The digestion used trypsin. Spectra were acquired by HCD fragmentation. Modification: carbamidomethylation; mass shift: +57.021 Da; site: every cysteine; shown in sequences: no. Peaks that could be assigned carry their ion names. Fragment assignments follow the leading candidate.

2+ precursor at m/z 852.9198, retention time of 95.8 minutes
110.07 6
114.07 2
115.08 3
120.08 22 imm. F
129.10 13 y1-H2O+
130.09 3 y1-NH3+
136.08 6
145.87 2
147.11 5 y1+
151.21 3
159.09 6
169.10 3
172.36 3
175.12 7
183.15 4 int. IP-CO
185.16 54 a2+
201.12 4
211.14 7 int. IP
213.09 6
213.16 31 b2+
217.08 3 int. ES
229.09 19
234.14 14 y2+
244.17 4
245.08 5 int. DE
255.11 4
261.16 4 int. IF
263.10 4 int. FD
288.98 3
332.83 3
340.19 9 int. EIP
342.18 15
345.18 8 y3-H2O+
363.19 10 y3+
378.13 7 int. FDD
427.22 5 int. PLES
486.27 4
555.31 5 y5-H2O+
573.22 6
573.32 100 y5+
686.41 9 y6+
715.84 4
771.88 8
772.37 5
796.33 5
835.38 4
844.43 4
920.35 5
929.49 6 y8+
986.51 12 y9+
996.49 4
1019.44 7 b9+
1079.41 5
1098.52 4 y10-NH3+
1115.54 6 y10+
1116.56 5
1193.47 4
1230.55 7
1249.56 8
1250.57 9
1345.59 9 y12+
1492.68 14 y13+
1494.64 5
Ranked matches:
#1 VIFDDEGNEIPLESK: confident, 99%
Molecular formula: C75H117N17O28
Error: -0.2 ppm
Explained intensity: 67%
Cleavages seen: 10 of 14
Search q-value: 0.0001
Neutral mass: 1703.825 Da